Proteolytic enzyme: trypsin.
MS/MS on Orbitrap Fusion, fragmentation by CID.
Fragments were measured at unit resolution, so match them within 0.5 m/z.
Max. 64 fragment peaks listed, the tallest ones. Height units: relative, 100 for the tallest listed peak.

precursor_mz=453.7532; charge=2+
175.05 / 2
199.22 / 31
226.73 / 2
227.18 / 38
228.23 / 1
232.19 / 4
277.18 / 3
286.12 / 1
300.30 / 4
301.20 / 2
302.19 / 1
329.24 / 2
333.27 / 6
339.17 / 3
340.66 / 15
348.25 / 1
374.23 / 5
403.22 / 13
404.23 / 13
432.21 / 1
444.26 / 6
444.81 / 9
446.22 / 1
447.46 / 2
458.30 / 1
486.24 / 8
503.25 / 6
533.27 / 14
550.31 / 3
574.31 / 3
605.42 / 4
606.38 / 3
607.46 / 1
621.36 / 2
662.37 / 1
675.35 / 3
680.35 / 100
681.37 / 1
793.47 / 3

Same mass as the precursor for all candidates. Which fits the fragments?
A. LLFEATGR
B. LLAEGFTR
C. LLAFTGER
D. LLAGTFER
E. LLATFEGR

A: LLFEATGR. b and y ion matches: 13 for A, 5 for B, 6 for C, 5 for D and 7 for E.

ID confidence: secure
Annotated peaks: 232.19 y2; 333.27 y3; 404.23 y4; 533.27 y5; 680.35 y6; 340.66 y6^2; 793.47 y7; 227.18 b2; 374.23 b3; 503.25 b4; 574.31 b5; 675.35 b6; 486.24 b4-17; 199.22 a2; 444.81 precursor-18^2; 681.37 y6 13C